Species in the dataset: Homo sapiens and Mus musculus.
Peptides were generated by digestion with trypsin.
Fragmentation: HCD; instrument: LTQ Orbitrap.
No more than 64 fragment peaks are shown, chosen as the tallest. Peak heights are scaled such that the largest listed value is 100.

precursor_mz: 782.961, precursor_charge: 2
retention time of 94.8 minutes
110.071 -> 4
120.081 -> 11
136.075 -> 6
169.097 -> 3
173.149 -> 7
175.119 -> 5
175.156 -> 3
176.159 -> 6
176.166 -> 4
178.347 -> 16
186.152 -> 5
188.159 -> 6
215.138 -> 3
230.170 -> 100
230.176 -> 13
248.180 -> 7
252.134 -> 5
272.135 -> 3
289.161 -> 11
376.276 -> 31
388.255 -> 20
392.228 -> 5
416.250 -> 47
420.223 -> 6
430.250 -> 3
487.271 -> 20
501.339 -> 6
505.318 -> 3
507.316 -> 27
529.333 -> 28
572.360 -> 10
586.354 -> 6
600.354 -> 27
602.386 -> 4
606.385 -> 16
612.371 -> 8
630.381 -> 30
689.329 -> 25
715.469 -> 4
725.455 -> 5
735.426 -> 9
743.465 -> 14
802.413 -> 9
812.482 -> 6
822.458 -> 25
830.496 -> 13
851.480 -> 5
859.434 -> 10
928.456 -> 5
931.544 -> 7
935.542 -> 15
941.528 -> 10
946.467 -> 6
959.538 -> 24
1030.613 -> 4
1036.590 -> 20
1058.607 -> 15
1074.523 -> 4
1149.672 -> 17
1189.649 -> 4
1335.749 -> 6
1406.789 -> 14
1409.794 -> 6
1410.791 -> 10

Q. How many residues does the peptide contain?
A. 9 residues.

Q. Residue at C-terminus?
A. Lysine (K)

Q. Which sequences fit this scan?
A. [+229.1629]-WLTLSEVMK[+229.1629]
Certainty: 99%

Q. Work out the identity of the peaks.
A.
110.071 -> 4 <n/a>
120.081 -> 11 <n/a>
136.075 -> 6 <n/a>
169.097 -> 3 <n/a>
173.149 -> 7 <n/a>
175.119 -> 5 <n/a>
175.156 -> 3 <n/a>
176.159 -> 6 <n/a>
176.166 -> 4 <n/a>
178.347 -> 16 <n/a>
186.152 -> 5 <n/a>
188.159 -> 6 <n/a>
215.138 -> 3 <internal LT>
230.170 -> 100 <whole tag>
230.176 -> 13 <n/a>
248.180 -> 7 <n/a>
252.134 -> 5 <n/a>
272.135 -> 3 <n/a>
289.161 -> 11 <n/a>
376.276 -> 31 <y1>
388.255 -> 20 <a1>
392.228 -> 5 <n/a>
416.250 -> 47 <b1>
420.223 -> 6 <n/a>
430.250 -> 3 <n/a>
487.271 -> 20 <n/a>
501.339 -> 6 <a2>
505.318 -> 3 <n/a>
507.316 -> 27 <y2>
529.333 -> 28 <b2>
572.360 -> 10 <n/a>
586.354 -> 6 <n/a>
600.354 -> 27 <n/a>
602.386 -> 4 <a3>
606.385 -> 16 <y3>
612.371 -> 8 <b3-H2O>
630.381 -> 30 <b3>
689.329 -> 25 <n/a>
715.469 -> 4 <a4>
725.455 -> 5 <b4-H2O>
735.426 -> 9 <y4>
743.465 -> 14 <b4>
802.413 -> 9 <n/a>
812.482 -> 6 <b5-H2O>
822.458 -> 25 <y5>
830.496 -> 13 <b5>
851.480 -> 5 <n/a>
859.434 -> 10 <n/a>
928.456 -> 5 <n/a>
931.544 -> 7 <a6>
935.542 -> 15 <y6>
941.528 -> 10 <b6-H2O>
946.467 -> 6 <n/a>
959.538 -> 24 <b6>
1030.613 -> 4 <a7>
1036.590 -> 20 <y7>
1058.607 -> 15 <b7>
1074.523 -> 4 <n/a>
1149.672 -> 17 <y8>
1189.649 -> 4 <b8>
1335.749 -> 6 <n/a>
1406.789 -> 14 <n/a>
1409.794 -> 6 <n/a>
1410.791 -> 10 <n/a>

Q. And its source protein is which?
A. Rhophilin-2 (RHPN2, Q8IUC4, Homo sapiens), residues 568 to 576.

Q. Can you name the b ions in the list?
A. b1, b2, b3, b4, b5, b6, b7 and b8.

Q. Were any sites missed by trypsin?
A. None.

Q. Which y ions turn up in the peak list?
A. y1, y2, y3, y4, y5, y6, y7 and y8.